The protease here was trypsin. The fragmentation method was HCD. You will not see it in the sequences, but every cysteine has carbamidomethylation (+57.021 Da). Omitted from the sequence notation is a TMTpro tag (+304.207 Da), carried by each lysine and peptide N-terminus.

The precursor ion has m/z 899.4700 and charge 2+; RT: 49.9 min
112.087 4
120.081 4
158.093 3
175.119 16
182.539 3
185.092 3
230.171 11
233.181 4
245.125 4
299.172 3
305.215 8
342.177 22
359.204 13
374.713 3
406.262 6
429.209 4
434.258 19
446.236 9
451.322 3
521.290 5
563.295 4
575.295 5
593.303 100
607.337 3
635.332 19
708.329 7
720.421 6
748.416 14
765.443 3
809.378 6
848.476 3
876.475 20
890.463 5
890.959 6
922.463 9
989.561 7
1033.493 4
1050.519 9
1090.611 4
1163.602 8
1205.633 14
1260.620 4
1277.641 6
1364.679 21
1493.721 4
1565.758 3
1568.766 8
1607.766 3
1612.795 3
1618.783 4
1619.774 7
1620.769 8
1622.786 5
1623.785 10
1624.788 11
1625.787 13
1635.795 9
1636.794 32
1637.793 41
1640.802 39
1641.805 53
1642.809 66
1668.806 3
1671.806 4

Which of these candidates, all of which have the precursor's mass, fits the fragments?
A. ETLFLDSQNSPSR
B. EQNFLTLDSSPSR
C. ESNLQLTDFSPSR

Answer: C (ESNLQLTDFSPSR). How many b and y ions does each candidate match? 5 for A, 5 for B and 19 for C.

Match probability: 99%
Fragment ions:
175.12 → y1
359.20 → y3
446.24 → y4
593.30 → y5
708.33 → y6
809.38 → y7
922.46 → y8
1050.52 → y9
1163.60 → y10
1277.64 → y11
1364.68 → y12
434.26 → b1
521.29 → b2
635.33 → b3
748.42 → b4
876.48 → b5
989.56 → b6
1090.61 → b7
1205.63 → b8
158.09 → y1-NH3
245.13 → y2-NH3
342.18 → y3-NH3
429.21 → y4-NH3
575.30 → y5-H2O
1033.49 → y9-NH3
1260.62 → y11-NH3
406.26 → a1
607.34 → a3
720.42 → a4
848.48 → a5
890.46 → prec-H2O++
890.96 → prec-NH3++
185.09 → int(SP)
112.09 → R-NH3 immonium
120.08 → F immonium
305.22 → intact tag